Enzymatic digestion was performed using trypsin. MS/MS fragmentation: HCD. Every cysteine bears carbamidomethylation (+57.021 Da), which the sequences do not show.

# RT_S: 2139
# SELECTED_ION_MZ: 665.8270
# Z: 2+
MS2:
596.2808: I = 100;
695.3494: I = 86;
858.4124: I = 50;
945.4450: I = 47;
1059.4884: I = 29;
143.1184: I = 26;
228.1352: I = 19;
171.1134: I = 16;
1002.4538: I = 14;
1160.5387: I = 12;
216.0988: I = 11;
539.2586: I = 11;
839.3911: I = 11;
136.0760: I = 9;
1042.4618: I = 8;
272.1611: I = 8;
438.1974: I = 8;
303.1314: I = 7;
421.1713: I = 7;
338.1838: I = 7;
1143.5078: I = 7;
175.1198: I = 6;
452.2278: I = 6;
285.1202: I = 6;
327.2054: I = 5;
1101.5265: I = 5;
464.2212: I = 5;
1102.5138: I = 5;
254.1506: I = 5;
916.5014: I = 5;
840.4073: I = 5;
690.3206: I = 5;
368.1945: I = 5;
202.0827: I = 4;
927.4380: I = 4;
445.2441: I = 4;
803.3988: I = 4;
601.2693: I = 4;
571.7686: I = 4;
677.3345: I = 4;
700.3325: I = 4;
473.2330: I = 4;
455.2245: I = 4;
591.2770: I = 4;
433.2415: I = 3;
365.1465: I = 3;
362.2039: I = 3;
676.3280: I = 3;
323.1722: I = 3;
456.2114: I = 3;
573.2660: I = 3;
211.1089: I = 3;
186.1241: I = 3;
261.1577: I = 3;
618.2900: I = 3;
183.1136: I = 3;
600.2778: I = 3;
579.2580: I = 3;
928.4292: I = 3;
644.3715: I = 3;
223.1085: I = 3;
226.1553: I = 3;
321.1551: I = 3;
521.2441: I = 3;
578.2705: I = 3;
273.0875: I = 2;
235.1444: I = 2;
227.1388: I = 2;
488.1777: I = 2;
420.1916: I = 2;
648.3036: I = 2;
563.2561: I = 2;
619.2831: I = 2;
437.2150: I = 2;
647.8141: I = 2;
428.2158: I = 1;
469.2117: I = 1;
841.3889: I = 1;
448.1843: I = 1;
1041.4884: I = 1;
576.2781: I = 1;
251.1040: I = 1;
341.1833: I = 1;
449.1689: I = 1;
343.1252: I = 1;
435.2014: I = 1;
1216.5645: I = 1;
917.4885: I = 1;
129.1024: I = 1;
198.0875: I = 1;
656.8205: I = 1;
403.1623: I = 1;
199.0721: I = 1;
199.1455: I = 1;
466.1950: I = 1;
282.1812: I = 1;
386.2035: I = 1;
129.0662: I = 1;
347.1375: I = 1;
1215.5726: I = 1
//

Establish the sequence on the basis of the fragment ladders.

The precursor is at m/z 665.8270, its charge is 2+, and its neutral mass is 1329.639 Da.

y-ion series, C-terminus onward, starting at 19.018 (water plus a proton):
y1 175.1198: +156.1020 = R
y2 338.1838: +163.0640 = Y
y3 452.2278: +114.0440 = N
y4 539.2586: +87.0308 = S
y5 596.2808: +57.0222 = G
y6 695.3494: +99.0686 = V
y7 858.4124: +163.0630 = Y
y8 945.4450: +87.0326 = S
y9 1059.4884: +114.0434 = N
y10 1160.5387: +101.0503 = T
Mass difference, last y ion to MH+: 170.11 = possibly A + V, or G + L/I (order not shown)

b ladder as read from the N-terminus, with a proton (1.007) as the base:
b2 171.1134: +170.1061 = possibly A + V, or G + L/I (order not shown)
b3 272.1611: +101.0477 = T
b4 386.2035: +114.0424 = N
b5 473.2330: +87.0295 = S

The steps fix [170.1061 Da]TNSYVGSNYR, where a mass stands for residues that they leave open.

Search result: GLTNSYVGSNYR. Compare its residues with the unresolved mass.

- GL: calculated 170.106, observed 170.1061
The whole peptide comes to 1329.631 Da, against 1329.639 measured.

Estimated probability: 0.99
Annotated peaks:
- Y immonium, 136.08
- a2, 143.12
- b2, 171.11
- y1, 175.12
- internal TN-18, 198.09
- internal NS, 202.08
- internal TN, 216.10
- internal SY-28, 223.11
- internal SY, 251.10
- b3-18, 254.15
- b3, 272.16
- internal TNS-18, 285.12
- internal TNS, 303.13
- y2-17, 321.16
- y2, 338.18
- internal NSY-18, 347.14
- internal NSY, 365.15
- b4-18, 368.19
- b4, 386.20
- y3-17, 435.20
- a5, 445.24
- y3, 452.23
- b5-18, 455.22
- b5-17, 456.21
- y8-18^2+, 464.22
- internal TNSY, 466.20
- b5, 473.23
- y4-18, 521.24
- y4, 539.26
- y10-18^2+, 571.77
- y5-18, 578.27
- y5-17, 579.26
- y5, 596.28
- b6-18, 618.29
- parent-18^2+, 656.82
- y6-18, 677.33
- y6, 695.35
- y7-18, 840.41
- y7-17, 841.39
- y7, 858.41
- y8-18, 927.44
- y8, 945.45
- y9-17, 1042.46
- y9, 1059.49
- y10-17, 1143.51
- y10, 1160.54